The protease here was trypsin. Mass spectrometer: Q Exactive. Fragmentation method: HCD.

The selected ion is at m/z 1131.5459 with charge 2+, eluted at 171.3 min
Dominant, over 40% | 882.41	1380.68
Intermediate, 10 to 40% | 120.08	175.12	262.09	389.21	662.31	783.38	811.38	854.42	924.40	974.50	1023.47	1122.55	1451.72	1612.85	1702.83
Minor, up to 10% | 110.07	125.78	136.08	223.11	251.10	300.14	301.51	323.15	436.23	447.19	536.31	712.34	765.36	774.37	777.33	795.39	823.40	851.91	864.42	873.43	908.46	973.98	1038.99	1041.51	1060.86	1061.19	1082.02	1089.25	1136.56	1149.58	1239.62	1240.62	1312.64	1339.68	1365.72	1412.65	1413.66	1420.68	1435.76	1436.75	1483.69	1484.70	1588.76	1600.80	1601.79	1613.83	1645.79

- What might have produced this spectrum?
  1. VSMELGGHAPFIVFDSADVDR [0.99]

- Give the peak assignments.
  110.07 imm. H; 120.08 imm. F; 175.12 y1; 300.14 b3-H2O; 323.15 int. GGHA; 389.21 y3; 447.19 b4; 662.31 y6; 777.33 y7; 783.38 a8; 811.38 b8; 823.40 y15++; 851.91 y16++; 854.42 a9; 882.41 b9; 908.46 y17++; 924.40 y8; 1023.47 y9; 1082.02 y20++; 1122.55 precursor-H2O++; 1136.56 y10; 1239.62 b12; 1380.68 y12; 1451.72 y13; 1588.76 y14; 1600.80 b15; 1645.79 y15; 1702.83 y16

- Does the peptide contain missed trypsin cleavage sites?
  There are none.